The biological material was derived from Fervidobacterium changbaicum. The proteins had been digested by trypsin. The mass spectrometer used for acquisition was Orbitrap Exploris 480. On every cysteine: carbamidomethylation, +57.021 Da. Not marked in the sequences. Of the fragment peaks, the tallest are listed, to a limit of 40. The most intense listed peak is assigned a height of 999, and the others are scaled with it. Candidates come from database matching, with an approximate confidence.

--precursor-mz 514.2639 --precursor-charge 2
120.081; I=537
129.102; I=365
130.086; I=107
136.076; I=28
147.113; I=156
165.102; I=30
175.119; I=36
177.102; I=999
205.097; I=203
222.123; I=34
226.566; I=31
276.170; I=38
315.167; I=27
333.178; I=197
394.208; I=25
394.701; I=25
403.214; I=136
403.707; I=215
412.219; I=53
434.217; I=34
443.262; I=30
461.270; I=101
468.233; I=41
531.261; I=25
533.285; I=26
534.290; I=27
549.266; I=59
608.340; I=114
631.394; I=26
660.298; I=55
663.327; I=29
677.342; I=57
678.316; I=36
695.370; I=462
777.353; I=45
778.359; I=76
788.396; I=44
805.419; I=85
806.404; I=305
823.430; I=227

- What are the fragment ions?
  147.113 is y1, 333.178 is y3, 461.270 is y4, 608.340 is y5, 695.370 is y6, 823.430 is y7, 412.219 is y7(2+), 205.097 is b2, 129.102 is y1-H2O, 130.086 is y1-NH3, 315.167 is y3-H2O, 443.262 is y4-H2O, 805.419 is y7-H2O, 806.404 is y7-NH3, 403.214 is y7-H2O(2+), 403.707 is y7-NH3(2+), 677.342 is b6-H2O, 177.102 is a2, 276.170 is FK internal, 120.081 is immonium F

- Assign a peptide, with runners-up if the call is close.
  GFQSFKGEK 0.99

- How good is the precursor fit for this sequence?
  Theoretical m/z 514.2640; mass error -0.2 ppm.